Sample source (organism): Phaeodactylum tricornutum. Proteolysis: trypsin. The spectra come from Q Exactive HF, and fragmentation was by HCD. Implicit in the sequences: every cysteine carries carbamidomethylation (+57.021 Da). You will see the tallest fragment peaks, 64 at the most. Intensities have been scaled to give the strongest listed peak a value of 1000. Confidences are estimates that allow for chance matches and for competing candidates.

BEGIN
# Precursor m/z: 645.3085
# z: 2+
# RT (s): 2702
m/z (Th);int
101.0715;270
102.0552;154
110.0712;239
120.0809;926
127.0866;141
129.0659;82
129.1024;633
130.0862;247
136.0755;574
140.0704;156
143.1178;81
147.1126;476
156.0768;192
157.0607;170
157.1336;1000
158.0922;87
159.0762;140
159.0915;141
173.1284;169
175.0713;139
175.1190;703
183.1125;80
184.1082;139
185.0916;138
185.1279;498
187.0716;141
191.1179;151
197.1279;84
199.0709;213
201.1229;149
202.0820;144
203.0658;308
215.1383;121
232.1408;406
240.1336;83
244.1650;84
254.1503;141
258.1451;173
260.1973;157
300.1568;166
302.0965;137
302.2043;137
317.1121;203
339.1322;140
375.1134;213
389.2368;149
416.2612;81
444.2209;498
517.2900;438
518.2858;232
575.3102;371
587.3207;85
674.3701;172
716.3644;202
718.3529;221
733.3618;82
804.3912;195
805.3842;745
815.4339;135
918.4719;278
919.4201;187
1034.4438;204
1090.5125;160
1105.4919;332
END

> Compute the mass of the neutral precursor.
(m/z − 1.00728) × 2 = 1288.602 Da.

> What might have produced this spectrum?
AIADDATDGWVR [almost certain]

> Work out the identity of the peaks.
a2 (157.1336), y1 (175.1190), b2 (185.1279), y4 (517.2900), y10 (1105.4919), y9 (1034.4438), y7 (804.3912), y8 (919.4201), internal IAD (300.1568), imm W (159.0915), internal ADD (302.0965), y1-17 (158.0922), y6 (733.3618)

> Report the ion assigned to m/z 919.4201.
You are looking at y8 at m/z 919.4201, which corresponds to the last 8 residues (DATDGWVR), charge 1+.

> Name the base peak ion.
m/z 157.1336 is labelled a2, which refers to the first 2 residues (AI), charge 1+, minus CO.

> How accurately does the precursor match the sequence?
With a calculated m/z of 645.3097, the error comes to -1.8 ppm.

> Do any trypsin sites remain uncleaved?
It has none.